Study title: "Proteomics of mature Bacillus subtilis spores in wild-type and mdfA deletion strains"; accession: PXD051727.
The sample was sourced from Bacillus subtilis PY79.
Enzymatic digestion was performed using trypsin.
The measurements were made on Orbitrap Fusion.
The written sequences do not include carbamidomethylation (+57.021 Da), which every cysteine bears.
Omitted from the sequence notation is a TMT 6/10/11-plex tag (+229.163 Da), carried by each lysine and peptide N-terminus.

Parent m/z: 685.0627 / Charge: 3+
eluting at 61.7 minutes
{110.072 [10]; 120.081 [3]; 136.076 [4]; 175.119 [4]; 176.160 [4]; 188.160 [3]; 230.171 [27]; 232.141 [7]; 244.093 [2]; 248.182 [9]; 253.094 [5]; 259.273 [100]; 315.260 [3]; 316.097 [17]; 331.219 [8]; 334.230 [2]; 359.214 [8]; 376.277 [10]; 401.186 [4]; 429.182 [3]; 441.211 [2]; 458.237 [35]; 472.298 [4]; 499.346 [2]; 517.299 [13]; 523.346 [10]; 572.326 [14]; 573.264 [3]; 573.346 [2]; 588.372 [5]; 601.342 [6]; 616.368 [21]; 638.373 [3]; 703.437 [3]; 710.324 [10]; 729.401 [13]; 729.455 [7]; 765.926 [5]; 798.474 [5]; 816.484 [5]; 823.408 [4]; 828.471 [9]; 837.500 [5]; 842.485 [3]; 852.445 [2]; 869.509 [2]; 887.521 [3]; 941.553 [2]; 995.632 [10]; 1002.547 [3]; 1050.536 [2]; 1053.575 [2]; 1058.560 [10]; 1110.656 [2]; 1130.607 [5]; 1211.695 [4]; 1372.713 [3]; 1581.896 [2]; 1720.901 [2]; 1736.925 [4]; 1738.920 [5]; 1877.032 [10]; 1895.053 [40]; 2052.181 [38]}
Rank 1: ELEQLTDKDFK 0.99
Modifications: only the fixed ones
Calculated mass: 2052.1712 Da
Matched intensity: 22%
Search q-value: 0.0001
Source protein: 5-methyltetrahydropteroyltriglutamate--homocysteine methyltransferase (metE, P80877)
Protein positions: 399-409
Measured neutral mass: 2052.166 Da
Order taken from the database: none
Annotated peaks: y1 at 376.28, y2 at 523.35, y3 at 638.37, y4 at 995.63, y5 at 1110.66, y9 at 1581.90, b1 at 359.21, b2 at 472.30, b3 at 601.34, b4 at 729.40, b5 at 842.49, b7 at 1058.56, b9++ at 765.93, a1 at 331.22, a3 at 573.35, immonium F at 120.08, tag ion at 230.17